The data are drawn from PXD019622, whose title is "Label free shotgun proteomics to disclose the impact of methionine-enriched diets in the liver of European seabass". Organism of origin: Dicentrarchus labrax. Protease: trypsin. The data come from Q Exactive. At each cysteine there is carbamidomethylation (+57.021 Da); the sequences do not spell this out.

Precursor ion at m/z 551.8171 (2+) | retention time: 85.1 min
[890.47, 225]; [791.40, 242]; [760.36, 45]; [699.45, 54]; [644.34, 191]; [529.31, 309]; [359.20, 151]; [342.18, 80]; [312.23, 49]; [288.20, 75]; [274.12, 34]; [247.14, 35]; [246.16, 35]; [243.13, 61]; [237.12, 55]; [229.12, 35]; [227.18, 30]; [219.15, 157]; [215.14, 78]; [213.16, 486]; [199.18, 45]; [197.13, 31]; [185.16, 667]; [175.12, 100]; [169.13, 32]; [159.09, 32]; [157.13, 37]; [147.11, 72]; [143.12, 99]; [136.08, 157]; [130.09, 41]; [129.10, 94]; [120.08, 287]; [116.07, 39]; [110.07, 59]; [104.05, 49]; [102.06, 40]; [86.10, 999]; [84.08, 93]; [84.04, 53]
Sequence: VIVFDGIPSR
Estimated probability: 99%
PTMs: none
Molecular formula: C51H83N13O14
Calculated monoisotopic mass: 1101.6182 Da
Bonds covered: 6 of 9
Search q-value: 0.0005
Protein: ATP-binding cassette sub-family E member 1 (abce1, A0A8C4DTH6)
Organism: Dicentrarchus labrax
Measured neutral mass: 1101.620 Da
Order taken from the database: V1-I2, G6-I7, P8-S9
Peak annotations:
ion	m/z
immonium L/I	86.10
a2	185.16
b2	213.16
y5	529.31
immonium F	120.08
y7	791.40
y8	890.47
y6	644.34
internal-VF-CO	219.15
y3	359.20
y1	175.12
y3-NH3	342.18
b3	312.23
internal-VF	247.14